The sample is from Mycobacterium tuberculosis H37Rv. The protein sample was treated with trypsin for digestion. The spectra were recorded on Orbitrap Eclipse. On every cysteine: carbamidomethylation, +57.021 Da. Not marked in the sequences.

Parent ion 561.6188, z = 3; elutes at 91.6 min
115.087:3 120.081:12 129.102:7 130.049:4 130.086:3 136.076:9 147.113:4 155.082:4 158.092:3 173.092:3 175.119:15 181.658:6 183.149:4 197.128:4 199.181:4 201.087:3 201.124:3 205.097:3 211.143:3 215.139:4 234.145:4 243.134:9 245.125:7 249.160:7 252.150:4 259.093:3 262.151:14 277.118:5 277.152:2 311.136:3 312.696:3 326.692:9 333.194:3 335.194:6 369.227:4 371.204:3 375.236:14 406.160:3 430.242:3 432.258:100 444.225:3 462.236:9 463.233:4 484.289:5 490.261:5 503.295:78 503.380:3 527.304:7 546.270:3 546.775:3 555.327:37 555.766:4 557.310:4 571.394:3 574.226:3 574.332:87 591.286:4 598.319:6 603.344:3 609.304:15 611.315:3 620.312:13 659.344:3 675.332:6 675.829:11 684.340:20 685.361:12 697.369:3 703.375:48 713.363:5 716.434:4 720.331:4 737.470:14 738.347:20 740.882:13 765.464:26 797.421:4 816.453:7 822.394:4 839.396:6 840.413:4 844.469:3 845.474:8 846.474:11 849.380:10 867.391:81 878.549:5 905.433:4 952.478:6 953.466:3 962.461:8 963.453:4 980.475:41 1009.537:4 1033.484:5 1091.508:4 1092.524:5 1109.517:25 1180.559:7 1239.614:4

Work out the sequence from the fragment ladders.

At charge 3+, a precursor m/z of 561.6188 gives a neutral mass of 1681.835 Da.

y ions, from the C-terminus, starting at water plus a proton (19.018):
y1 175.119: +156.101 = R
y2 262.151: +87.032 = S
y3 375.236: +113.085 = L/I
y4 432.258: +57.022 = G
y5 503.295: +71.037 = A
y6 574.332: +71.037 = A
y7 703.375: +129.043 = E
y8 816.453: +113.078 = L/I
The gap from the last y ion to the whole peptide (MH+) is 866.39, which corresponds to residues left unassigned

The b series is read from the N-terminus and starts from a proton (1.007):
b 333.194: +332.187 = residues left unassigned
b 462.236: +129.042 = E
b 609.304: +147.068 = F
b 738.347: +129.043 = E
b 867.391: +129.044 = E
b 980.475: +113.084 = L/I
b 1109.517: +129.042 = E
b 1180.559: +71.042 = A

That gives [gap 332.187]EFEELEAAGLSR; these steps do not settle the rest. L stands for leucine or isoleucine, which have the same mass.

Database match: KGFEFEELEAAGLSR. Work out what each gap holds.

KGF weighs 332.185, for the gap of 332.187.
The whole peptide comes to 1681.831 Da, against 1681.835 measured.

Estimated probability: 99%
Annotation: 120.08 [imm. F]; 158.09 [y1-17]; 173.09 [int. EA-28]; 175.12 [y1]; 201.09 [int. EA]; 201.12 [int. LS]; 205.10 [int. GF]; 215.14 [int. EL-28]; 243.13 [int. EL]; 245.13 [y2-17]; 252.15 [y5(2+)]; 259.09 [int. EE]; 262.15 [y2]; 277.12 [int. FE]; 333.19 [b3]; 375.24 [y3]; 406.16 [int. EFE]; 432.26 [y4]; 444.23 [b4-18]; 462.24 [b4]; 503.30 [y5]; 557.31 [y6-17]; 574.33 [y6]; 609.30 [b5]; 611.32 [y11(2+)]; 675.83 [y12(2+)]; 685.36 [y7-18]; 703.38 [y7]; 720.33 [b6-18]; 738.35 [b6]; 816.45 [y8]; 839.40 [a7]; 849.38 [b7-18]; 867.39 [b7]; 952.48 [a8]; 962.46 [b8-18]; 963.45 [b8-17]; 980.48 [b8]; 1091.51 [b9-18]; 1109.52 [b9]; 1180.56 [b10]
Likely co-fragmented peptide: VRDLAPLLQFNRPQFDTSK (4+, m/z 562.06): 147.11 [y1]; 234.15 [y2]; 335.19 [y3]; 371.20 [b3]; 484.29 [b4]; 555.33 [b5]; 765.46 [b7]; 878.55 [b8]; 1239.61 [y10]